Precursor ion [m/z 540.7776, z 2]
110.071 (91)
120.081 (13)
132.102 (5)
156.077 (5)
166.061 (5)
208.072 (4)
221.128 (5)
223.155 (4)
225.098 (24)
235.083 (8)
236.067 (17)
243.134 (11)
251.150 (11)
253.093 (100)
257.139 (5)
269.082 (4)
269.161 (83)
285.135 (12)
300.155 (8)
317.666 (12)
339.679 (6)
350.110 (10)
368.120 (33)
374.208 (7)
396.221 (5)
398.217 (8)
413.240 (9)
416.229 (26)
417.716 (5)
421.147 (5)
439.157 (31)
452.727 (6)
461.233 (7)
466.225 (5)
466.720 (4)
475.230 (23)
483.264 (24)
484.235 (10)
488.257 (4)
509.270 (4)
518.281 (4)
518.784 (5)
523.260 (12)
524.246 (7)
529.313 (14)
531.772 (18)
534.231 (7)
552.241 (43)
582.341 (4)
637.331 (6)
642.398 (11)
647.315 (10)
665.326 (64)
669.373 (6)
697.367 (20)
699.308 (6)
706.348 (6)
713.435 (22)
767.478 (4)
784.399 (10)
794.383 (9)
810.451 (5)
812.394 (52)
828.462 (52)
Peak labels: y1 +L = 132.10, y2 +H = 269.16, y3 +F = 416.23, y4 +L = 529.31, y5 +L = 642.40, y6 +A = 713.44, y7 +D = 828.46, y8++ +H = 483.26, b2 +DH = 253.09, b3 +D = 368.12, b4 +A = 439.16, b5 +L = 552.24, b6 +L = 665.33, b7 +F = 812.39, b8++ +H = 475.23, y2-H2O = 251.15, y3-H2O = 398.22, y7-H2O = 810.45, b2-H2O = 235.08, b3-H2O = 350.11, b4-H2O = 421.15, b5-H2O = 534.23, b6-H2O = 647.32, b7-H2O = 794.38, b8-H2O++ = 466.23, a2 = 225.10, a5 = 524.25, a6 = 637.33, a7 = 784.40, parent-H2O++ = 531.77, internal FH-CO = 257.14, internal FH = 285.14, internal DAL = 300.16, internal DALL = 413.24, imm(H) = 110.07, imm(F) = 120.08
ID: DHDALLFHL - secure
Modifications: none
Share of listed intensity explained: 82%
Cleavages seen: 8 of 8
From protein: Asialoglycoprotein receptor 2 (ASGR2, P07307)
Precursor neutral mass: 1079.541 Da

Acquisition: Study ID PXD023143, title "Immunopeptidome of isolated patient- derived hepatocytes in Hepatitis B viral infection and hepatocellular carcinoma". The sample under study is from Homo sapiens. Sample conditions: extract: HLA-I bound peptides (immunoprecipitation). Proteolytic digestion was not part of the sample preparation. Instrument and fragmentation method: Orbitrap Fusion Lumos, HCD.